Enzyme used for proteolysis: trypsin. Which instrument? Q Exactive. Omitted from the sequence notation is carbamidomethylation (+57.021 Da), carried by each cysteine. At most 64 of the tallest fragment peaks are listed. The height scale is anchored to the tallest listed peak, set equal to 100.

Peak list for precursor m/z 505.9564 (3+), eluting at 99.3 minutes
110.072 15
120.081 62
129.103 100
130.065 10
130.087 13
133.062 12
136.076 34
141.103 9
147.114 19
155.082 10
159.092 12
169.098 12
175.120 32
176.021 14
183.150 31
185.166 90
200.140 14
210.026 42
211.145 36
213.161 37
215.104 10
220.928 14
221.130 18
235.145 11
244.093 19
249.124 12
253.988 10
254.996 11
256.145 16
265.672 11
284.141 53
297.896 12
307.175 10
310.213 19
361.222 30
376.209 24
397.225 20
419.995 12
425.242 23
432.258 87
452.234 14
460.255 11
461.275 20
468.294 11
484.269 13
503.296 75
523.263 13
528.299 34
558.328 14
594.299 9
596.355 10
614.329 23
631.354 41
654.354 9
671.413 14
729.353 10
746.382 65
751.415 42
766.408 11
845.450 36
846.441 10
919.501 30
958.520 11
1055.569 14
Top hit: VIFTPLVDQAASVR [0.99]
Elemental formula: C69H114N18O20
Calculated monoisotopic mass: 1514.8457 Da
Precursor error: +1.1 ppm
Explained intensity: 54%
Neutral mass: 1514.847 Da
Order taken from the database: V1-I2, F3-T4, S12-V13
Ions assigned: {"120.081": "immonium F", "175.120": "y1", "183.150": "int. PL-CO", "185.166": "a2", "211.145": "int. PL", "213.161": "b2", "215.104": "int. VD", "221.130": "int. FT-CO", "244.093": "int. DQ", "249.124": "int. FT", "307.175": "y6-H2O++", "310.213": "int. PLV", "361.222": "y3", "425.242": "int. PLVD", "432.258": "y4", "461.275": "b4", "503.296": "y5", "528.299": "y10++", "558.328": "b5", "614.329": "y6-NH3", "631.354": "y6", "671.413": "b6", "729.353": "y7-NH3", "746.382": "y7", "845.450": "y8"}